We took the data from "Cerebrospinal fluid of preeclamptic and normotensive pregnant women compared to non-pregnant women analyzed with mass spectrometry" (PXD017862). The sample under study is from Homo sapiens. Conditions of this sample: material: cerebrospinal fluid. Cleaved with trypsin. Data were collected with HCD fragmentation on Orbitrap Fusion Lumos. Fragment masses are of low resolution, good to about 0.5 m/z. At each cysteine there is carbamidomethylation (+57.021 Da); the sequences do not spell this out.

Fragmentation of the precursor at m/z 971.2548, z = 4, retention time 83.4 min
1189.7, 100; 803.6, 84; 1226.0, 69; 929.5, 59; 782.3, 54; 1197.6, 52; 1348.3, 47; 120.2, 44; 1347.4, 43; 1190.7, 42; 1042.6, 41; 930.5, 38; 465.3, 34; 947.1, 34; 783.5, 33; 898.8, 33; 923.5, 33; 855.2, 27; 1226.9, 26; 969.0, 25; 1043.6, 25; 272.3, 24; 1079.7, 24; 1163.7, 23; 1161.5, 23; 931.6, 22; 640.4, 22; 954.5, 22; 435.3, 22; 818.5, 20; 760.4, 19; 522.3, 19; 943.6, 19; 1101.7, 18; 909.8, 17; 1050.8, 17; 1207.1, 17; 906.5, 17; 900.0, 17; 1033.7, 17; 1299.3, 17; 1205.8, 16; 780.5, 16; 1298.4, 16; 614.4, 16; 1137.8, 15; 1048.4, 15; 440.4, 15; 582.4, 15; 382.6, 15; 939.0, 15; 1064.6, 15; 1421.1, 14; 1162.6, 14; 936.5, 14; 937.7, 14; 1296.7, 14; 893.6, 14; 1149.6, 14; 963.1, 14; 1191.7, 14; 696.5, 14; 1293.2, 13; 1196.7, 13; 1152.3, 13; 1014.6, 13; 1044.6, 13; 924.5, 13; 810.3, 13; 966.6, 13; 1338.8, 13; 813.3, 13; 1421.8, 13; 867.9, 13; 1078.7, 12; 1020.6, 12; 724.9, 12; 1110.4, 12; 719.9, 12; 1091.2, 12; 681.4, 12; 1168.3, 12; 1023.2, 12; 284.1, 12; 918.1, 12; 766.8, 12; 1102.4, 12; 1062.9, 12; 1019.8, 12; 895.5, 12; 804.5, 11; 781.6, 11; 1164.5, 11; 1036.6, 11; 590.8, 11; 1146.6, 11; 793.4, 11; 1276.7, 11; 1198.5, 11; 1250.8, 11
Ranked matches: {"RTVAAPSVFIFPPSDEQ(deam)LKSGTASVVCLLNNFYPR": "30%", "RTVAAPSVFIFPPSDEQLKSGTASVVCLLN(deam)NFYPR": "10%", "RTVAAPSVFIFPPSDEQLKSGTASVVCLLNNFYPR via the M+1 peak": "10%"}
Neutral mass: 3880.990 Da
Peak annotations for the leading candidate:
120.2	Imm-F
272.3	y2
435.3	y3
465.3	b9²⁺
582.4	y4
696.5	y5
782.3	b8
783.5	b8 isotope
793.4	y6-NH3 or b15²⁺
810.3	y6
898.8	y24³⁺
923.5	y7
924.5	y7 isotope
929.5	b9
930.5	b9 isotope
1036.6	y8
1042.6	b10
1043.6	b10 isotope
1189.7	b11
1190.7	b11 isotope
1196.7	y9
1347.4	y24²⁺